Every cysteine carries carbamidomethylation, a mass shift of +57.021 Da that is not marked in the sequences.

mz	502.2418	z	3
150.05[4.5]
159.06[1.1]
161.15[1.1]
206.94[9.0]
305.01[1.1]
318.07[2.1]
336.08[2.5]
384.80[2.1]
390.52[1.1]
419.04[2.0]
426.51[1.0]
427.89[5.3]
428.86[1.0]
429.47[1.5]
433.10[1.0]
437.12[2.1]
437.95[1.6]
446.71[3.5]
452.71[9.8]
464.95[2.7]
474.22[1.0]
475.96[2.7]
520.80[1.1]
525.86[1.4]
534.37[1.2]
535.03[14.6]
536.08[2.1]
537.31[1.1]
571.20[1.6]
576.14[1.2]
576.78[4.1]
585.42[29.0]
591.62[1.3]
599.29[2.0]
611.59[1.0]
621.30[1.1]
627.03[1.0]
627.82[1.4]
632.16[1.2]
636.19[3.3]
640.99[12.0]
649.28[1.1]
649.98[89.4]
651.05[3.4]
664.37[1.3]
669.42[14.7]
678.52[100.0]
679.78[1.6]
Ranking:
1. DGKHVVFGEVTEGM | 99%
Mods: none
Molecular formula: C65H101N17O22S
Theoretical neutral mass: 1503.7028 Da
Cleavages seen: 5 of 13
Source protein: Peptidyl-prolyl cis-trans isomerase (ppi1, P18253)
Taxon: Schizosaccharomyces pombe
Order not fixed by the main ion series: D1-V6, F7-V10
Assigned peaks:
150.05[4.5] <y1>
159.06[1.1] <?>
161.15[1.1] <?>
206.94[9.0] <y2>
305.01[1.1] <?>
318.07[2.1] <?>
336.08[2.5] <y3>
384.80[2.1] <?>
390.52[1.1] <?>
419.04[2.0] <y4-H2O>
426.51[1.0] <?>
427.89[5.3] <?>
428.86[1.0] <?>
429.47[1.5] <?>
433.10[1.0] <?>
437.12[2.1] <y4>
437.95[1.6] <?>
446.71[3.5] <?>
452.71[9.8] <b13+++>
464.95[2.7] <?>
474.22[1.0] <?>
475.96[2.7] <?>
520.80[1.1] <?>
525.86[1.4] <?>
534.37[1.2] <?>
535.03[14.6] <b10++>
536.08[2.1] <?>
537.31[1.1] <?>
571.20[1.6] <?>
576.14[1.2] <?>
576.78[4.1] <?>
585.42[29.0] <b11++>
591.62[1.3] <?>
599.29[2.0] <?>
611.59[1.0] <?>
621.30[1.1] <?>
627.03[1.0] <?>
627.82[1.4] <?>
632.16[1.2] <?>
636.19[3.3] <b6>
640.99[12.0] <b12-H2O++>
649.28[1.1] <?>
649.98[89.4] <b12++>
651.05[3.4] <?>
664.37[1.3] <?>
669.42[14.7] <b13-H2O++>
678.52[100.0] <b13++>
679.78[1.6] <?>

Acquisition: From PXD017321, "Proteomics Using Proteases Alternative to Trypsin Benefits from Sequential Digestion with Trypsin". This sample is of Schizosaccharomyces pombe OY26 origin. The sample: strain: oy26; material: whole cell lysate; extract: in-gel digest with AspN. Proteolysis: Asp-N. Spectra were acquired by CID fragmentation; the instrument was LTQ Orbitrap Elite. Fragment m/z values are accurate only to about 0.5.